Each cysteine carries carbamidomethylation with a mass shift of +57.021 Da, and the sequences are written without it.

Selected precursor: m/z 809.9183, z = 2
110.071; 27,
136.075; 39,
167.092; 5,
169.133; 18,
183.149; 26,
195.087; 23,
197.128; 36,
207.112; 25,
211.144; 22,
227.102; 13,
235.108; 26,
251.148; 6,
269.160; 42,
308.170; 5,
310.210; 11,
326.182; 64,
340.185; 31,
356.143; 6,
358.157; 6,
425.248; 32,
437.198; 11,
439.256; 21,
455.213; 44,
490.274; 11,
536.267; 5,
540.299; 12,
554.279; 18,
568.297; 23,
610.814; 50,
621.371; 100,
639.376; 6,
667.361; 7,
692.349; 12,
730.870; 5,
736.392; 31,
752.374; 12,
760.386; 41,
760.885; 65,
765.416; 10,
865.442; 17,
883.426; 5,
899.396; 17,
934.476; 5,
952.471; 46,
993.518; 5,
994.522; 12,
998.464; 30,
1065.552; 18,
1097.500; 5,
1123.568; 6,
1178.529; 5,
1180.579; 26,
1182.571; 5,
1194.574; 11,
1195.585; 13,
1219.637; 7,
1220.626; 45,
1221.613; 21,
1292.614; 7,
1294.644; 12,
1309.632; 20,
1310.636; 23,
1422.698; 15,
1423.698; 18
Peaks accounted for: 269.160 -> y2, 326.182 -> y3, 425.248 -> y4, 621.371 -> y6, 736.392 -> y7, 865.442 -> y8, 952.471 -> y9, 1065.552 -> y10, 1180.579 -> y11, 1309.632 -> y12, 1422.698 -> y13, 760.386 -> y14++, 197.128 -> b2, 310.210 -> b3, 439.256 -> b4, 554.279 -> b5, 667.361 -> b6, 883.426 -> b8, 998.464 -> b9, 1194.574 -> b11, 251.148 -> y2-H2O, 308.170 -> y3-H2O, 934.476 -> y9-H2O, 536.267 -> b5-H2O, 169.133 -> a2, 167.092 -> internal-GH-CO, 183.149 -> internal-PL-CO, 195.087 -> internal-GH, 211.144 -> internal-PL, 340.185 -> internal-PLE, 358.157 -> internal-LED, 455.213 -> internal-PLED, 490.274 -> internal-PVVGH, 568.297 -> internal-PLEDL, 110.071 -> Imm-H, 760.885 -> y14++ 13C, 1195.585 -> b11 13C, 1310.636 -> y12 13C, 1423.698 -> y13 13C
Proposed peptides:
  VPLEDLSEDPVVGHL, near certain
Bonds covered: 12 of 14
Species: Homo sapiens
Neutral mass: 1617.822 Da
Order taken from the database: P10-V11, H14-L15

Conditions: Organism of origin: Homo sapiens. Method used for fragmentation: HCD.